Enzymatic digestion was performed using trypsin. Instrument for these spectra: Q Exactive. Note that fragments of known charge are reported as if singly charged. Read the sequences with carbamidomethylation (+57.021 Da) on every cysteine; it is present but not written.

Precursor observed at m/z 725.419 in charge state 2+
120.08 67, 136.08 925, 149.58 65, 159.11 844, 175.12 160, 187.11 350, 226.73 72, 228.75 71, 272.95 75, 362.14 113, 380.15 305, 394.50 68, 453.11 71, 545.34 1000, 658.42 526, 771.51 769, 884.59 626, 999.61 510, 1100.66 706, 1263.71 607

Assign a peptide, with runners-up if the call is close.
SVYTDILIGLLSR (99%)

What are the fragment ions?
| m/z | ion |
|---|---|
| 136.08 | Y immonium |
| 159.11 | a2 |
| 175.12 | y1 |
| 187.11 | b2 |
| 380.15 | int YTD |
| 545.34 | y5 |
| 658.42 | y6 |
| 771.51 | y7 |
| 884.59 | y8 |
| 999.61 | y9 |
| 1100.66 | y10 |
| 1263.71 | y11 |

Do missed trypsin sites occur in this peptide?
Zero missed sites.

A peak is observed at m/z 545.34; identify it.
The peak at m/z 545.34 belongs to y5, i.e. the last 5 residues (GLLSR), charge 1+.